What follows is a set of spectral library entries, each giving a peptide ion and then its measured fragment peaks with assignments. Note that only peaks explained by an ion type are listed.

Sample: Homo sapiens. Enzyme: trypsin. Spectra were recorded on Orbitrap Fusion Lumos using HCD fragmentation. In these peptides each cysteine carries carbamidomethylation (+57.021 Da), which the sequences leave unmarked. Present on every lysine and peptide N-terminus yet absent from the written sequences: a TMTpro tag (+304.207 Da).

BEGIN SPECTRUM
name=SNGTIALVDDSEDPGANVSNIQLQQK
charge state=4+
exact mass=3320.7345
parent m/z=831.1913
m/z (Th)	height	label
155.081	32	int PG
203.066	36	int DS
213.087	28	int DP
226.118	44	int PGA
231.061	39	int DD
242.150	61	int IQ
305.214	88	intact tag
315.165	36	int SNI
328.187	30	int LVD
332.109	73	int DSE
340.161	178	int PGAN
341.145	43	int DPGA
439.230	176	int PGANV
447.135	44	int DDSE
451.320	549	y1
506.290	31	b2
526.261	53	int PGANVS
561.368	49	y2-H2O
562.353	123	y2-NH3
563.311	67	b3
579.379	385	y2
636.363	31	a4
646.348	251	b4-H2O
664.359	574	b4
689.424	41	y3-H2O
690.411	162	y3-NH3
707.438	381	y3
749.449	48	a5
759.435	51	b5-H2O
777.443	410	b5
803.496	37	y4-NH3
820.521	361	y4
842.470	54	y13-NH3^2+
848.480	999	b6
850.984	334	y13^2+
899.987	30	y14-NH3^2+
931.553	134	y5-NH3
948.580	322	y5
961.564	562	b7
1060.633	194	b8
1061.656	119	y6
1175.656	47	b9
1175.707	64	y7
1245.712	46	y8-NH3
1262.739	243	y8
1290.685	51	b10
1361.809	65	y9
1621.789	68	b13
END SPECTRUM
Reliability: 99%

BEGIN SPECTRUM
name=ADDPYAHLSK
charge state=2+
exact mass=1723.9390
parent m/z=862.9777
m/z (Th)	height	label
110.072	25	immonium H
251.151	20	int HL
305.215	67	intact tag
322.188	11	int AHL
332.161	11	int PYA
348.257	24	a1
376.253	83	b1
430.270	11	y5^2+
451.322	132	y1
469.220	37	int PYAH
491.280	204	b2
520.343	12	y2-H2O
537.764	25	b7^2+
538.354	423	y2
560.329	67	y7^2+
582.304	68	int PYAHL
588.297	23	b3-H2O
594.306	11	b8^2+
606.307	999	b3
617.843	19	y8^2+
633.427	11	y3-H2O
651.438	278	y3
669.337	42	int PYAHLS
703.360	31	b4
770.486	13	y4-H2O
788.497	347	y4
838.429	64	a5
848.412	15	b5-H2O
853.974	67	prec-H2O^2+
859.534	159	y5
866.424	164	b5
909.466	47	a6
937.461	301	b6
1022.598	47	y6
1046.525	86	a7
1074.520	296	b7
1101.639	41	y7-H2O
1119.650	899	y7
1159.609	36	a8
1187.604	147	b8
1216.664	12	y8-H2O
1234.678	133	y8
1246.641	13	a9
1256.624	20	b9-H2O
1274.636	61	b9
1349.705	39	y9
END SPECTRUM
Reliability: 99%